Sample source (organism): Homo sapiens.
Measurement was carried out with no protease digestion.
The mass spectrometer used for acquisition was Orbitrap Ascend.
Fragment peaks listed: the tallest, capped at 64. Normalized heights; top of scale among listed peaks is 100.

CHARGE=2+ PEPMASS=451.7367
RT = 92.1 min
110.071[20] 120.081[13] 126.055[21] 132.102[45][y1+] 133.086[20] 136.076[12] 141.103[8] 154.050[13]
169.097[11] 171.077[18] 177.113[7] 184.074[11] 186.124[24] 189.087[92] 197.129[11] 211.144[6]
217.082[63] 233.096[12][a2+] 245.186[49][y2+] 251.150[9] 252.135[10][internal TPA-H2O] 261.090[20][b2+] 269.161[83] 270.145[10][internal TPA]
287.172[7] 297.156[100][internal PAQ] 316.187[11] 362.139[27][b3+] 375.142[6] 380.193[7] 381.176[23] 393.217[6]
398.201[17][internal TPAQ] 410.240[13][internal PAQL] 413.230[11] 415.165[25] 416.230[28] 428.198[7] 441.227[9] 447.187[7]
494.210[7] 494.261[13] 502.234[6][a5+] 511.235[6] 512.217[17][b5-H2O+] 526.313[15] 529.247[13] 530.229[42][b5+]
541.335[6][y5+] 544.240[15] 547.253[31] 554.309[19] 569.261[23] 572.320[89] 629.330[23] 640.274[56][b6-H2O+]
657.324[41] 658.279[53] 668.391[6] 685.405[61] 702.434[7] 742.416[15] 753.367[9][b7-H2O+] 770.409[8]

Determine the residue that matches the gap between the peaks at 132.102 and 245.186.
gap=113.084; residue=leucine or isoleucine (L/I); residue mass=113.084

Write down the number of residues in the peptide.
8 amino acid residues.

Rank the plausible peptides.
METPAQLL - very strong, 99%